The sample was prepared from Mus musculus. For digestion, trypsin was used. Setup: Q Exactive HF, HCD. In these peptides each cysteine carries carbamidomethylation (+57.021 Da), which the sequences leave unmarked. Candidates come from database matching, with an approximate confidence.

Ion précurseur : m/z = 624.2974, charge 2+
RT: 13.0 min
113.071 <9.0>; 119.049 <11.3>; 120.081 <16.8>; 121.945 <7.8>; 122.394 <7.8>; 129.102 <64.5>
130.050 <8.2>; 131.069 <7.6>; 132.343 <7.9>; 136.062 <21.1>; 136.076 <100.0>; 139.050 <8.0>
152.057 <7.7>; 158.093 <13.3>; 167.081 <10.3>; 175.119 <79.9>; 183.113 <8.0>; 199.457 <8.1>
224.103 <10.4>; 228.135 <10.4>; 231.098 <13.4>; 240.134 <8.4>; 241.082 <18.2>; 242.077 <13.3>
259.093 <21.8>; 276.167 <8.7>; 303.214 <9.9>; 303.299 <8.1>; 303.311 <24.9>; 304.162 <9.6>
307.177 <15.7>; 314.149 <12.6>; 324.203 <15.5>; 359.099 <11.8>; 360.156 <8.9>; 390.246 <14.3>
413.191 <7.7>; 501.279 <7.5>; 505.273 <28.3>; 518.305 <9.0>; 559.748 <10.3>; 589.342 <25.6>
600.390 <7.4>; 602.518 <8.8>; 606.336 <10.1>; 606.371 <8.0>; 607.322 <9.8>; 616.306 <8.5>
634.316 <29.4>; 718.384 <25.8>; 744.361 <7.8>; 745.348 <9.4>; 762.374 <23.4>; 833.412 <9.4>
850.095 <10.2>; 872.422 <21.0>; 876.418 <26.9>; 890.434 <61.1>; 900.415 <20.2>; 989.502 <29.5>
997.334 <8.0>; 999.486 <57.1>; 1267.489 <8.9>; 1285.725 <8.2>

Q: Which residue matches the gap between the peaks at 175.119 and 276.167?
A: gap=101.048; residue=threonine (T); residue mass=101.048

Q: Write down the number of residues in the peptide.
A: Length: 10 residues.

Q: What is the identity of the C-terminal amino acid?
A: Arginine [R].

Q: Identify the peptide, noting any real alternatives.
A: EELNQETQTR
How sure: confident, 99%

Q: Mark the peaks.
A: 175.119 (y1), 276.167 (y2), 505.273 (y4), 634.316 (y5), 762.374 (y6), 876.418 (y7), 989.502 (y8), 259.093 (b2), 158.093 (y1-17), 616.306 (y5-18), 744.361 (y6-18), 745.348 (y6-17), 241.082 (b2-18), 231.098 (a2)